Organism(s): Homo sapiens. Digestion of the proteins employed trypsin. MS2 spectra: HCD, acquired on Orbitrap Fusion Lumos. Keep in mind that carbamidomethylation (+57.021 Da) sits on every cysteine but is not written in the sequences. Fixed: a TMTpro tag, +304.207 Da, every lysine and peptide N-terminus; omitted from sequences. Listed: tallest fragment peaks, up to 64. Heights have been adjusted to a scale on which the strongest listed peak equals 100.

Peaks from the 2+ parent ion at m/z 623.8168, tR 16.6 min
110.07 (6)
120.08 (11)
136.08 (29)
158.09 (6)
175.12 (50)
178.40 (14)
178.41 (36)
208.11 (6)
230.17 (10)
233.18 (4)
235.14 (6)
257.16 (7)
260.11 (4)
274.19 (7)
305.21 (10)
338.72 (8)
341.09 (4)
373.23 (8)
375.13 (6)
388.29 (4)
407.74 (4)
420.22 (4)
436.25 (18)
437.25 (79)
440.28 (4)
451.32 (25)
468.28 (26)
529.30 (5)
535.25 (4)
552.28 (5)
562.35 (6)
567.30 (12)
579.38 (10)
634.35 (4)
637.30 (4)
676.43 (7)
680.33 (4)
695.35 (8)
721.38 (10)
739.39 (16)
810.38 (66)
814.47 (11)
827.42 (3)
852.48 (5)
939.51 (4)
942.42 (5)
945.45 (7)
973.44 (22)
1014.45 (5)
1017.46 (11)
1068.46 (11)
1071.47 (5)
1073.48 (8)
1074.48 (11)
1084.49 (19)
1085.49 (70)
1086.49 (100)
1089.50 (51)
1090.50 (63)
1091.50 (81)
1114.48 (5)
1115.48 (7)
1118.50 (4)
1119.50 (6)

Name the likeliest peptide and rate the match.
MMQDYVR
Certainty: very strong, 99%
Lower-ranked matches: none found

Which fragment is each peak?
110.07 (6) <none>
120.08 (11) <none>
136.08 (29) <Imm-Y>
158.09 (6) <y1-NH3>
175.12 (50) <y1>
178.40 (14) <none>
178.41 (36) <none>
208.11 (6) <none>
230.17 (10) <none>
233.18 (4) <none>
235.14 (6) <none>
257.16 (7) <y2-NH3>
260.11 (4) <none>
274.19 (7) <y2>
305.21 (10) <tag ion>
338.72 (8) <none>
341.09 (4) <none>
373.23 (8) <none>
375.13 (6) <internal MQD>
388.29 (4) <none>
407.74 (4) <none>
420.22 (4) <y3-NH3>
436.25 (18) <b1>
437.25 (79) <y3>
440.28 (4) <none>
451.32 (25) <none>
468.28 (26) <none>
529.30 (5) <none>
535.25 (4) <y4-NH3>
552.28 (5) <y4>
562.35 (6) <none>
567.30 (12) <b2>
579.38 (10) <none>
634.35 (4) <none>
637.30 (4) <none>
676.43 (7) <none>
680.33 (4) <y5>
695.35 (8) <b3>
721.38 (10) <none>
739.39 (16) <none>
810.38 (66) <b4>
814.47 (11) <none>
827.42 (3) <none>
852.48 (5) <none>
939.51 (4) <none>
942.42 (5) <none>
945.45 (7) <a5>
973.44 (22) <b5>
1014.45 (5) <none>
1017.46 (11) <none>
1068.46 (11) <none>
1071.47 (5) <none>
1073.48 (8) <none>
1074.48 (11) <none>
1084.49 (19) <none>
1085.49 (70) <none>
1086.49 (100) <none>
1089.50 (51) <none>
1090.50 (63) <none>
1091.50 (81) <none>
1114.48 (5) <none>
1115.48 (7) <none>
1118.50 (4) <none>
1119.50 (6) <none>

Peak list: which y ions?
y1, y2, y3, y4 and y5.

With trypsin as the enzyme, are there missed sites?
None present.